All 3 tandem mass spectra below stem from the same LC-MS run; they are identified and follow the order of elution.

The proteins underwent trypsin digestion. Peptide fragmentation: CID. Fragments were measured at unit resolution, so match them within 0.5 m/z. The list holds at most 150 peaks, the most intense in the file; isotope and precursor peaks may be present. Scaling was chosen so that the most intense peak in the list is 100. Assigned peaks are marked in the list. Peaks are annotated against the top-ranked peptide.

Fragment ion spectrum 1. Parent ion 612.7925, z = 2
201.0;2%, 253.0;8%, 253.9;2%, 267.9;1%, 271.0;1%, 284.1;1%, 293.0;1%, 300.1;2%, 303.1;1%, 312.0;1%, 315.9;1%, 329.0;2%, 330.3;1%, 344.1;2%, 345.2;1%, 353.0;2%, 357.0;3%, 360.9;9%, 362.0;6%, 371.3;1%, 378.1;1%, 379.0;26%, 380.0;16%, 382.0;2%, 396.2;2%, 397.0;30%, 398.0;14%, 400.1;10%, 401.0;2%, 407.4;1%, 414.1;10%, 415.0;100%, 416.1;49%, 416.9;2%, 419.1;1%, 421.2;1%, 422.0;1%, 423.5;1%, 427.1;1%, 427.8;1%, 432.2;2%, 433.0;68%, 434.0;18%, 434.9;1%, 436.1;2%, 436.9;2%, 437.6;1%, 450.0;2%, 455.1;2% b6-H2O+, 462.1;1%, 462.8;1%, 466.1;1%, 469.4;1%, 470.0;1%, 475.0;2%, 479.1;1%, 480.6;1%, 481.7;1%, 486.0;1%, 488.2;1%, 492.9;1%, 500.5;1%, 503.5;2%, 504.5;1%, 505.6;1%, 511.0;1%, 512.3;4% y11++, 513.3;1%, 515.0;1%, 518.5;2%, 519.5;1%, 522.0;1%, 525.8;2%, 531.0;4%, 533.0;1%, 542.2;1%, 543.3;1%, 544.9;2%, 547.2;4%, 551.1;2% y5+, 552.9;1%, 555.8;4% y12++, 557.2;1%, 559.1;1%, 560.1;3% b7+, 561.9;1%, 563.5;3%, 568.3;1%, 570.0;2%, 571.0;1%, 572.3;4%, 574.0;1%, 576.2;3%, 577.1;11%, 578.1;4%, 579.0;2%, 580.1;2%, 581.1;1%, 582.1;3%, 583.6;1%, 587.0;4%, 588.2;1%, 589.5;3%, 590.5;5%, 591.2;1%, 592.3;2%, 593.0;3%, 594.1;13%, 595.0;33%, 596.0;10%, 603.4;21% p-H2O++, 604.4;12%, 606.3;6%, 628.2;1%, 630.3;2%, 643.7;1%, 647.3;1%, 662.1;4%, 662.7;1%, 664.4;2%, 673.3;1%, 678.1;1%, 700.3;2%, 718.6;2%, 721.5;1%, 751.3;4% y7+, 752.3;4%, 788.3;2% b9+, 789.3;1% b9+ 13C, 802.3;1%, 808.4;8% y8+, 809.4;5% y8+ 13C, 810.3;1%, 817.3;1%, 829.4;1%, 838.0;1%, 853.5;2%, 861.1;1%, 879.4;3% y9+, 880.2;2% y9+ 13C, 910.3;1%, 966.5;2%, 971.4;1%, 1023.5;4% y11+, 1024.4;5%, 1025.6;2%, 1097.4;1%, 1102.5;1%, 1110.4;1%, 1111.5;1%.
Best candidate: LSGSAGSIDDSSK picked at isotope +1 (secure, 99%)

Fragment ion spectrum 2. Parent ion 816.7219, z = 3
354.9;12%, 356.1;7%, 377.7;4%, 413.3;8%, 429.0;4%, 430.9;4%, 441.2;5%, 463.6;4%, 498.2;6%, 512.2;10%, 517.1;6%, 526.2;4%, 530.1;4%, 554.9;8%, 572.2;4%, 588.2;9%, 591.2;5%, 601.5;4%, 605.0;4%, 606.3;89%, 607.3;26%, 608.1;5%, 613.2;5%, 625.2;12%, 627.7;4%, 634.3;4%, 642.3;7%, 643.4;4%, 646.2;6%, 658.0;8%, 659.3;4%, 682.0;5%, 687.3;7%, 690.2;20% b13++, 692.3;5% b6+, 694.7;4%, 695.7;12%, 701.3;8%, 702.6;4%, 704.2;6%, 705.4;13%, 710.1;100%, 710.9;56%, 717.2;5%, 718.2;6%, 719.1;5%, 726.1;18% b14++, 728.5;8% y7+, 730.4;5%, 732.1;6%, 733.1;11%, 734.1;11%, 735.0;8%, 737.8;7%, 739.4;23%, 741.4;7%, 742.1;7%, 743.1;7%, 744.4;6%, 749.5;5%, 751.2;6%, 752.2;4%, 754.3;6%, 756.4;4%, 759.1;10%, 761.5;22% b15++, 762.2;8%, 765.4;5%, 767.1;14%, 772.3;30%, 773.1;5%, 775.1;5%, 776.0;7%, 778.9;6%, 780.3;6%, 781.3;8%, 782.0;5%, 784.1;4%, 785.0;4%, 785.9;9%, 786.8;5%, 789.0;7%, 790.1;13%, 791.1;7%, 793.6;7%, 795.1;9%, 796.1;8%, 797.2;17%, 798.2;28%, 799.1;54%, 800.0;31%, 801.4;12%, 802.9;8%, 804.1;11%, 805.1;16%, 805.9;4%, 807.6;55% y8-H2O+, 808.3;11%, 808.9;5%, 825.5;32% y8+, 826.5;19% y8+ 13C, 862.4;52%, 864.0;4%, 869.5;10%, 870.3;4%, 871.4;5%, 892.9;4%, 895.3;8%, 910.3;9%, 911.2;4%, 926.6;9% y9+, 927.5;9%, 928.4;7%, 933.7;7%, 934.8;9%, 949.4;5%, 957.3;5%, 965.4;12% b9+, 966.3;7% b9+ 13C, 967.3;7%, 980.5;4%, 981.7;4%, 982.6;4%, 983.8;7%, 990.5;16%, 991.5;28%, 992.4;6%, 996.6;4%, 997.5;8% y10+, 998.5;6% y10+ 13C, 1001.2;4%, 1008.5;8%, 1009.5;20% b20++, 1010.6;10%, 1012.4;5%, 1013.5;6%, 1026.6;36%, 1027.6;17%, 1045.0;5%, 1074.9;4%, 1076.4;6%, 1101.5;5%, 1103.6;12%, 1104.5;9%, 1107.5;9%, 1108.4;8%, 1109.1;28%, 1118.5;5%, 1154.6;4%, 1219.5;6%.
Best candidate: NVYADEGSEPMDAAATPAVQALAR picked at isotope +1 (probable, 85%)

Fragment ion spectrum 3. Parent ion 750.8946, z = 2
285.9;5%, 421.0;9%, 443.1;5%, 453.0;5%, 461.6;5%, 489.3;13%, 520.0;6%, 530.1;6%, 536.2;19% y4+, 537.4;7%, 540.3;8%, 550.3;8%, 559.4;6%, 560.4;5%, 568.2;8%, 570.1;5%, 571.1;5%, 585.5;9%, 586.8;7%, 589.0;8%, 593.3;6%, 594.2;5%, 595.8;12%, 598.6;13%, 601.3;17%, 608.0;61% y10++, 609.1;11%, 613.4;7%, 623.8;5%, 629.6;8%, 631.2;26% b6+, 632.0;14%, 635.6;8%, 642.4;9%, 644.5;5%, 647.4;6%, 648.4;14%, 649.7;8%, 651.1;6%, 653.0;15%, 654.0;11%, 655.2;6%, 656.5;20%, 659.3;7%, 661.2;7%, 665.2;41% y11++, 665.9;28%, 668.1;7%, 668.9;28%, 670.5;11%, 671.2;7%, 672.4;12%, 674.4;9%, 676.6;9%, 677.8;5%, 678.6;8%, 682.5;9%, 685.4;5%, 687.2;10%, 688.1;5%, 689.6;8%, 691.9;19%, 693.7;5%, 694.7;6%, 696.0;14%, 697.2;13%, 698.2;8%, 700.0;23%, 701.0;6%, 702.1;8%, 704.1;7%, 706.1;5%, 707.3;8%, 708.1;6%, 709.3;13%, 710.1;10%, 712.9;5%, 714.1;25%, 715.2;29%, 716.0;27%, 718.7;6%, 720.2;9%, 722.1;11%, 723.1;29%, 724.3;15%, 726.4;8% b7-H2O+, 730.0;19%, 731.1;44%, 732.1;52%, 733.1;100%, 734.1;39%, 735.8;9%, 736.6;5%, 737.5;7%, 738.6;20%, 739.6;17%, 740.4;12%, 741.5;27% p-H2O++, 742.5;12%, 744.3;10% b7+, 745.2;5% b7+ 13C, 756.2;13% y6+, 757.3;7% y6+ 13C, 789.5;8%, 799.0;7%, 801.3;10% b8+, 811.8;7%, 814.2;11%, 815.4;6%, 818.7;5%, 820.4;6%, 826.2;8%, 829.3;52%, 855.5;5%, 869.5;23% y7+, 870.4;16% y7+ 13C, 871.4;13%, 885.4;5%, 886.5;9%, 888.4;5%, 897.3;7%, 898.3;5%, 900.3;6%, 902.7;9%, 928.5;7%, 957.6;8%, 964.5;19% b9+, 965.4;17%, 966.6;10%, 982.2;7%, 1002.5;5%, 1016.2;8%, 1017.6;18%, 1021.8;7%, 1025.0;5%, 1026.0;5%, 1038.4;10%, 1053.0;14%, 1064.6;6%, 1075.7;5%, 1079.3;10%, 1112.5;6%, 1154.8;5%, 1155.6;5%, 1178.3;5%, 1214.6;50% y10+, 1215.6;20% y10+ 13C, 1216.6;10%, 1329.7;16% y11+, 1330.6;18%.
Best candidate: VADPTFLGYFIEK picked at isotope +1 (secure, 99%)